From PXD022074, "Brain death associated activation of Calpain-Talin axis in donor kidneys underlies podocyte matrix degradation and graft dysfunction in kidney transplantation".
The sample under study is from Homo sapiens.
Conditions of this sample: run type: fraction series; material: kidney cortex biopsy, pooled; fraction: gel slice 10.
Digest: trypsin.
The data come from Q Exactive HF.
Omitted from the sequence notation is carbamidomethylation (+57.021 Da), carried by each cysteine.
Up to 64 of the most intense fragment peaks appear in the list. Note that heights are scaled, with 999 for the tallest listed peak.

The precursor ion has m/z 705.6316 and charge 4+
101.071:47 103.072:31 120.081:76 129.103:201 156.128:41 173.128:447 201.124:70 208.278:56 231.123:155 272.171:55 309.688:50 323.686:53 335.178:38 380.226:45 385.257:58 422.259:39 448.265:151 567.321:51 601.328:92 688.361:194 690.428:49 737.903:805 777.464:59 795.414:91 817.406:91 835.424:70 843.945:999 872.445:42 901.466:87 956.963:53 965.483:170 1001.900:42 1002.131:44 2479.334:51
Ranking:
* TVKHPTLLQDPDLRQFLESSELPR (99%)
Mods: none
Monoisotopic mass: 2818.4977 Da
Intensity explained: 82%
Backbone bonds with an ion: 12 of 23
Protein: Sorting nexin-2 (SNX2, O60749)
Organism: Homo sapiens
Neutral mass: 2818.497 Da
Stretches of unproven order: T1-V2, K3-L7, L13-L17, S20-E21, P23-R24
Labelled peaks: y2 +PR = 272.17, y3 +L = 385.26, y5 +SE = 601.33, y6 +S = 688.36, y7 +E = 817.41, y12^2 = 737.90, y13^2 +D = 795.41, y14^2 +P = 843.95, y15^2 +D = 901.47, y16^2 +Q = 965.48, b2 +TV = 201.12, b7 = 777.46, b10^2 +LQD = 567.32, y14-17^2 = 835.42, y16-17^2 = 956.96, b4-18 = 448.27, b6-18^2 = 323.69, b7-18^2 = 380.23, a2 = 173.13, Imm-Q = 101.07, Imm-F = 120.08